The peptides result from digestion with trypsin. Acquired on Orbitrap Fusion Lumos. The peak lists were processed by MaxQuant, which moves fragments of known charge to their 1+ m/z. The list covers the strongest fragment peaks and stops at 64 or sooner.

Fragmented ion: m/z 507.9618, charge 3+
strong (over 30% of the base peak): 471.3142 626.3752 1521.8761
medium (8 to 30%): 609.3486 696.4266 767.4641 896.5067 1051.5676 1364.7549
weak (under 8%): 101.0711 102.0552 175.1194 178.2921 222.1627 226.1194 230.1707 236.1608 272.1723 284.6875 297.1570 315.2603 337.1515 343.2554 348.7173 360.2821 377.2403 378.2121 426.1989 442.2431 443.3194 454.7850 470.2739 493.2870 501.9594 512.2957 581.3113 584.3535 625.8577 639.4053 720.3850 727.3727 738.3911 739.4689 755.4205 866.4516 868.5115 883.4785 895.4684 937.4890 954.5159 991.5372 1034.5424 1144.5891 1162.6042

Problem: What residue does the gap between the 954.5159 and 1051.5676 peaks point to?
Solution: Observed 97.0517, residue mass 97.0528, matched to proline (P).

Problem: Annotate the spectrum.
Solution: 175.1194 [y1 +R], 272.1723 [y2 +P], 626.3752 [y5 +PTR], 755.4205 [y6 +E], 378.2121 [y6^2+], 883.4785 [y8 +GA], 442.2431 [y8^2+], 954.5159 [y9 +A], 1051.5676 [y10 +P], 343.2554 [b1 +(tmt)-L], 471.3142 [b2 +Q], 639.4053 [b4 +PA], 696.4266 [b5 +G], 767.4641 [b6 +A], 896.5067 [b7 +E], 625.8577 [b10^2+ +PTR], 512.2957 [y4-17], 609.3486 [y5-17], 738.3911 [y6-17], 866.4516 [y8-17], 937.4890 [y9-17], 1034.5424 [y10-17], 1162.6042 [y11-17], 581.3113 [y11-18^2+], 315.2603 [a1], 443.3194 [a2], 739.4689 [a6], 868.5115 [a7], 501.9594 [parent-18^3+], 1521.8761 [parent], 226.1194 [internal QP], 297.1570 [internal QPA], 426.1989 [internal PAGAE], 101.0711 [imm. Q], 102.0552 [imm. E], 230.1707 [cleaved tag]

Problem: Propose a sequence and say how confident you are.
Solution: (tmt)-LQPAGAEPTRPR 99%